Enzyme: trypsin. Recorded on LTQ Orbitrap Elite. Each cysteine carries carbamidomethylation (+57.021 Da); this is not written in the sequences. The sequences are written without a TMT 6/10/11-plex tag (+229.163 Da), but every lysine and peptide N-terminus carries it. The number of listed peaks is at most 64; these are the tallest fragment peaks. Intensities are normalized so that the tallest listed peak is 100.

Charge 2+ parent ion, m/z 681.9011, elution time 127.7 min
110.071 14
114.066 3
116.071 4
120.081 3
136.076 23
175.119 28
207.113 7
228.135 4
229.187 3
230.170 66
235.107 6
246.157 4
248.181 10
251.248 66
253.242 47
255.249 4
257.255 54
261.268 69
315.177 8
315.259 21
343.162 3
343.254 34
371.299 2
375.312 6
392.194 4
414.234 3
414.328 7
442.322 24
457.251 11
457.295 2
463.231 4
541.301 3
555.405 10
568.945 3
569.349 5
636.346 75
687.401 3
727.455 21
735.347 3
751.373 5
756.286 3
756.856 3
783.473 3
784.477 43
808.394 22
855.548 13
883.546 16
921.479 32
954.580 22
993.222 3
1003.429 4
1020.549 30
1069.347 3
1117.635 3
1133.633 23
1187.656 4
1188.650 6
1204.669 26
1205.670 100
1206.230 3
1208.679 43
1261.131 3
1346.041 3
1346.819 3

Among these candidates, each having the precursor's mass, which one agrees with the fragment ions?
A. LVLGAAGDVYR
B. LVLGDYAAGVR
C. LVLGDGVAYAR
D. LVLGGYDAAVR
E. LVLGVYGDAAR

(C)

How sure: very high
Assignments:
136.076,imm. Y
175.119,y_1
228.135,int. GVA
230.170,tag ion
246.157,y_2
315.259,a_1
343.162,int. LGDG
343.254,b_1
392.194,y_3-NH3
414.328,a_2
442.322,b_2
463.231,y_4-NH3
555.405,b_3
636.346,y_6
727.455,b_5
751.373,y_7
784.477,b_6
808.394,y_8
855.548,a_7
883.546,b_7
921.479,y_9
954.580,b_8
1020.549,y_10
1117.635,b_9